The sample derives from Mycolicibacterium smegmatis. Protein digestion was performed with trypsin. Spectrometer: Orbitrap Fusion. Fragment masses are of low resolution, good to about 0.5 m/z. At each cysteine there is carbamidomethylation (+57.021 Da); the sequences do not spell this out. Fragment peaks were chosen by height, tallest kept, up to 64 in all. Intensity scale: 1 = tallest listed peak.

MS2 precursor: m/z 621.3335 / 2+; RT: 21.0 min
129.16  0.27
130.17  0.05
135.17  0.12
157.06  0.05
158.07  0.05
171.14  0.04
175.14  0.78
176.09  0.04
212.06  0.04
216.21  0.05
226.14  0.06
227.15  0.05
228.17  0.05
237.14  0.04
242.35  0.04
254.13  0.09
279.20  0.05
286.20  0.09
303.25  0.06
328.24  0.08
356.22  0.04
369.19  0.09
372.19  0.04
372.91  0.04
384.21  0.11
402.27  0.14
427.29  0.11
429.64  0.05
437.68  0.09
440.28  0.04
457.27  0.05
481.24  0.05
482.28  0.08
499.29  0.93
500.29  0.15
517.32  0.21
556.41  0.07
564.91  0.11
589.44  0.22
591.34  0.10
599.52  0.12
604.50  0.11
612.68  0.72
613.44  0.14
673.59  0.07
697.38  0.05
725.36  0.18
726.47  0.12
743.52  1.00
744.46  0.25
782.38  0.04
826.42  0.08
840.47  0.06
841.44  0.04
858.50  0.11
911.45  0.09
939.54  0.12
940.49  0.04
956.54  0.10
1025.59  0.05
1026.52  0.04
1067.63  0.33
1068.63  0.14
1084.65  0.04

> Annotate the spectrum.
157.06 = y1-H2O, 158.07 = y1-NH3, 175.14 = y1, 228.17 = b2, 286.20 = y2-NH3, 303.25 = y2, 356.22 = a3, 372.19 = y6 2+, 384.21 = b3, 481.24 = b4-H2O, 482.28 = b4-NH3, 499.29 = b4, 500.29 = b4 13C, 517.32 = y4, 564.91 = y9 2+, 612.68 = prec-H2O 2+, 697.38 = a6, 725.36 = b6, 743.52 = y6, 744.46 = y6 13C, 826.42 = b7, 840.47 = y7-H2O, 858.50 = y7, 911.45 = a8, 939.54 = b8, 940.49 = b8 13C, 1067.63 = b9, 1068.63 = b9 13C

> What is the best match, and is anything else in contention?
[+42.0106]-ANRDPETIKR (prob. 99%)

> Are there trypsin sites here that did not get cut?
missed=2; after R3 and K9.

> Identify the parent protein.
DUF3618 domain-containing protein (MSMEI_4632, I7GCU5), residues 17 to 26; it is shared, with other genes numbering 1.